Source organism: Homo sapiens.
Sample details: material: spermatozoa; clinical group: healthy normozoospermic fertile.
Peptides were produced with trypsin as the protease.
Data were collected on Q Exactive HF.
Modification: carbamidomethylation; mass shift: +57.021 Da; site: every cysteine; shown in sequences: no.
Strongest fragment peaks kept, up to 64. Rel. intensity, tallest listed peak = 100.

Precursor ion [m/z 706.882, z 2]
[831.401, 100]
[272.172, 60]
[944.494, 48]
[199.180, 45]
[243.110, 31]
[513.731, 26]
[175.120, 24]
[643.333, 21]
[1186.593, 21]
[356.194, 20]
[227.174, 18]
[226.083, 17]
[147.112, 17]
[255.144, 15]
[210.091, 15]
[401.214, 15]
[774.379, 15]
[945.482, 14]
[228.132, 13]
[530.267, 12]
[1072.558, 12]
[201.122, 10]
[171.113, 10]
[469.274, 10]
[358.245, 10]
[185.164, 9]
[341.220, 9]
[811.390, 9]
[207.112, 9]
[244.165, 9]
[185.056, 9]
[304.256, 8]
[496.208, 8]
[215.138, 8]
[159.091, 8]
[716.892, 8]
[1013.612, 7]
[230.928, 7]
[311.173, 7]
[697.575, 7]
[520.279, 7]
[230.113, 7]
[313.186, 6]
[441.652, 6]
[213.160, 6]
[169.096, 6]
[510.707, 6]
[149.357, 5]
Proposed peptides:
- LLNQLGMIEEPR | secure, 99%
Modifications: none
Explained intensity: 65%
Backbone bonds with an ion: 10 of 11
Protein match: Lipase member I (LIPI, Q6XZB0)
Species: Homo sapiens
Precursor neutral mass: 1411.749 Da
Assigned peaks:
171.113,internal-LG
175.120,y1
199.180,a2
227.174,b2
228.132,internal-LN
243.110,internal-NQ
255.144,y2-NH3
272.172,y2
341.220,b3
356.194,internal-LNQ
401.214,y3
469.274,b4
530.267,y4
643.333,y5
774.379,y6
831.401,y7
944.494,y8
1072.558,y9
1186.593,y10